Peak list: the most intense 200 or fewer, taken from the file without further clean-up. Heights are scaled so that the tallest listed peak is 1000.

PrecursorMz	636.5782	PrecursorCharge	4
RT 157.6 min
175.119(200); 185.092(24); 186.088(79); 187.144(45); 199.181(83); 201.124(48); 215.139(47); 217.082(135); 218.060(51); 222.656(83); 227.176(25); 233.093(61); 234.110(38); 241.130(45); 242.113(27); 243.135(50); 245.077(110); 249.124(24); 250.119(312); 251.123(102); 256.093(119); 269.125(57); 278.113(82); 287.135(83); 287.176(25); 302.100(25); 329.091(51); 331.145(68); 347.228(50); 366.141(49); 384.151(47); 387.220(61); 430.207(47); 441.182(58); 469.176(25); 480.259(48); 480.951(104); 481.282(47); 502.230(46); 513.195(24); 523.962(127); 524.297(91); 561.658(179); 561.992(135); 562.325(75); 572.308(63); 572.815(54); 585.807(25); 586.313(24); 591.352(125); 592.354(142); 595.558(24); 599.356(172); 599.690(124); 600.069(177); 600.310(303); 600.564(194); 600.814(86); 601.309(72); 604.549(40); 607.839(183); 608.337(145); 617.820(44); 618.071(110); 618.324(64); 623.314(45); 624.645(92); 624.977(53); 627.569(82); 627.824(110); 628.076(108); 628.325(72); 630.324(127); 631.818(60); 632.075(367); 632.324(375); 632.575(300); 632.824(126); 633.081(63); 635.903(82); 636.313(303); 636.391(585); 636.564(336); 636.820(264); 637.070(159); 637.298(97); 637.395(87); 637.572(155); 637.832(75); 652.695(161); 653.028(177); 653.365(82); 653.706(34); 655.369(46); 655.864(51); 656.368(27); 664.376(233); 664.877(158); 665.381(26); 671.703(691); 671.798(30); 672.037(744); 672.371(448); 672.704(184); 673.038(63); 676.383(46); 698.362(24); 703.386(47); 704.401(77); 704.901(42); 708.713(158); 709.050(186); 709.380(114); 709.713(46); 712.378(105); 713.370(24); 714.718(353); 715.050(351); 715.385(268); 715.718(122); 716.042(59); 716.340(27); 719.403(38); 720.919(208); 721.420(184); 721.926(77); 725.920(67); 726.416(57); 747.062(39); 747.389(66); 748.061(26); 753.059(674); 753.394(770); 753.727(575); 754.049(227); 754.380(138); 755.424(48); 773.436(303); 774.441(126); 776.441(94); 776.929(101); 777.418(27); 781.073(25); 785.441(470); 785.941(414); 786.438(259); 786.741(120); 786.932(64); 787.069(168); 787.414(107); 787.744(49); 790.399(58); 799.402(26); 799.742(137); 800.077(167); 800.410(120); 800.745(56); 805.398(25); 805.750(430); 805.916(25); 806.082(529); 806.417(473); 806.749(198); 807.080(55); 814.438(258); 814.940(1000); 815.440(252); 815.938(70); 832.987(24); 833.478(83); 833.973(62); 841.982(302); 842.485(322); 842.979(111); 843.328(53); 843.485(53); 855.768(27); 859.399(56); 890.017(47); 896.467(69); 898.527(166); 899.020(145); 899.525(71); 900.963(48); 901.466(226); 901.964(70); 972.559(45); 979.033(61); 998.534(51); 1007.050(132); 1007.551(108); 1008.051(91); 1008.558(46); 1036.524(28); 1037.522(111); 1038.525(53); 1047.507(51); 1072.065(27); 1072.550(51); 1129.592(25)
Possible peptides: {"GAGTDEGC[+57.0215]LIEILASRTPEEIRR": 0.99}
Calculated mass: 2542.2809 Da
Precursor error: +1.1 ppm
Backbone bonds with an ion: 15 of 22
From protein: Annexin A4 (Anxa4, P97429)
Location: 101-123
Taxon: Mus musculus
Order not fixed by the main ion series: G1-A2, A14-E19, I21-R22
Fragment assignments:
  753.394 y19+++ iso1
  672.037 y17+++ iso1
  671.703 y17+++
  753.059 y19+++
  753.727 y19+++ iso2
  806.082 y21+++ iso1
  806.417 y21+++ iso2
  785.441 y13++
  672.371 y17+++ iso2
  805.750 y21+++
  785.941 y13++ iso1
  632.324 precursor-NH3++++
  632.075 precursor-H2O++++
  714.718 y18+++
  715.050 y18+++ iso1
  842.485 y14++ iso1
  841.982 y14++
  632.575 precursor-NH3++++ iso1
  715.385 y18+++ iso2
  786.438 y13++ iso2
  664.376 y11++
  720.919 y12++
  175.119 y1
  806.749 y21+++ iso3
  721.420 y12++ iso1
  672.704 y17+++ iso3
  607.839 y10++
  561.658 y14+++
  653.028 y16+++ iso1
  599.356 y15+++
  787.069 y20+++ iso1
  898.527 y15++
  652.695 y16+++
  664.877 y11++ iso1
  608.337 y10++ iso1
  217.082 internal-TD
  561.992 y14+++ iso1
  1007.050 y17++
  523.962 y13+++
  632.824 precursor-NH3++++ iso2
  599.690 y15+++ iso1
  715.718 y18+++ iso3
  786.741 y20+++
  245.077 internal-DE
  1007.551 y17++ iso1
  480.951 y12+++
  776.929 y13-NH3++
  776.441 y13-H2O++
  1008.051 y17++ iso2
  524.297 y13+++ iso1
  287.135 b4
  199.181 internal-LI-CO
  222.656 y3++
  653.365 y16+++ iso2
  186.088 b3
  721.926 y12++ iso2
  562.325 y14+++ iso2
  331.145 internal-GC[+57.0215]L
  633.081 precursor-NH3++++ iso3
  790.399 b22+++
  269.125 b4-H2O
  843.328 b9-H2O
  218.060 internal-GC[+57.0215]
  655.864 y11-NH3++
  998.534 y17-NH3++
  243.135 internal-IE
  890.017 y15-NH3++
  481.282 y12+++ iso1
  215.139 internal-IE-CO
  384.151 b5-H2O
  1008.558 y17++ iso3
  655.369 y11-H2O++
  656.368 y11-NH3++ iso1
  665.381 y11++ iso2
  287.176 y4++
  227.176 internal-LI
  302.100 internal-DEG
  513.195 b6-H2O

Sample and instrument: Sampled organism(s): Mus musculus. The sample: material: primary hepatocytes; genotype: liver-specific Cluh knockout. The proteins underwent trypsin digestion. Which instrument and fragmentation? Q Exactive and HCD.